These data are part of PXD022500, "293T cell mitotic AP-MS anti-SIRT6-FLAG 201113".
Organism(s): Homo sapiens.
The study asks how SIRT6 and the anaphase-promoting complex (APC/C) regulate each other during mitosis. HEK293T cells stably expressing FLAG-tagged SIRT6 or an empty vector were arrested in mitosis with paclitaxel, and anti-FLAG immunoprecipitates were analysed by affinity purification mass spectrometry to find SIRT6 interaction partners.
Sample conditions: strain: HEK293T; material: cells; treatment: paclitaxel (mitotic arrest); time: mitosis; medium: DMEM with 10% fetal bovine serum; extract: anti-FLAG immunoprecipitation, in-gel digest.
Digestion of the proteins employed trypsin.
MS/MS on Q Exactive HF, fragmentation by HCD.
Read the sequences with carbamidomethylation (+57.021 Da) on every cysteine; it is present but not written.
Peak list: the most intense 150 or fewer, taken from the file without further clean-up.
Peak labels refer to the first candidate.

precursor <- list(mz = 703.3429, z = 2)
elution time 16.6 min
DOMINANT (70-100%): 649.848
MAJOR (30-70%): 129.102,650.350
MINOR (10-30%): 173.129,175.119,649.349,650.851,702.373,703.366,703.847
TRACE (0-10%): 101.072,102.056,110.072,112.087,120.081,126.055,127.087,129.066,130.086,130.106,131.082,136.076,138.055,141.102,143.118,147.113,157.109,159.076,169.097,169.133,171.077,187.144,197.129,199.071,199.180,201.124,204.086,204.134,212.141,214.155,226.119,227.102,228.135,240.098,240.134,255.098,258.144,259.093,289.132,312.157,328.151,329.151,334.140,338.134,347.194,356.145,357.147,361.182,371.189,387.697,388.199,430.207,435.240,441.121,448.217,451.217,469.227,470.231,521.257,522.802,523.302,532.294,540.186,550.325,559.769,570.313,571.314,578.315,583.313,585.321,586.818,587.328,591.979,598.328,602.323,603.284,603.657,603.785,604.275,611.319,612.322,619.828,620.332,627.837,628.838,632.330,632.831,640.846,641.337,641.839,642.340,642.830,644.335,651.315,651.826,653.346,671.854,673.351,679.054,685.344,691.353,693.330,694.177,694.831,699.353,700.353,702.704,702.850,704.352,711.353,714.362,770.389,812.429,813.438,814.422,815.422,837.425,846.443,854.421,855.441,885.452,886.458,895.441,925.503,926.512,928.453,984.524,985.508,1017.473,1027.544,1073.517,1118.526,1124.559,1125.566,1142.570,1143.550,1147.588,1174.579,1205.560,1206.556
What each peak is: 147.11 y1 | 435.24 y3 | 691.35 y5 | 854.42 y6 | 1017.47 y7 | 1118.53 y8 | 559.77 y8 2+ | 1205.56 y9 | 603.28 y9 2+ | 201.12 b2 | 129.10 y1-H2O | 130.09 y1-NH3 | 651.32 y10-NH3 2+ | 371.19 b4-H2O | 173.13 a2 | 694.83 prec-NH3 2+ | 101.07 imm. Q | 136.08 imm. Y | 130.11 y1-H2O isotope | 603.79 y9 2+ isotope | 1206.56 y9 isotope
Ranked matches:
1) SLSTYYQQCKK	very strong, 99%
Calculated mass: 1404.6708 Da | Error: +0.4 ppm | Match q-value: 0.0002 | Species: Homo sapiens | Order taken from the database: S1-L2, C9-K10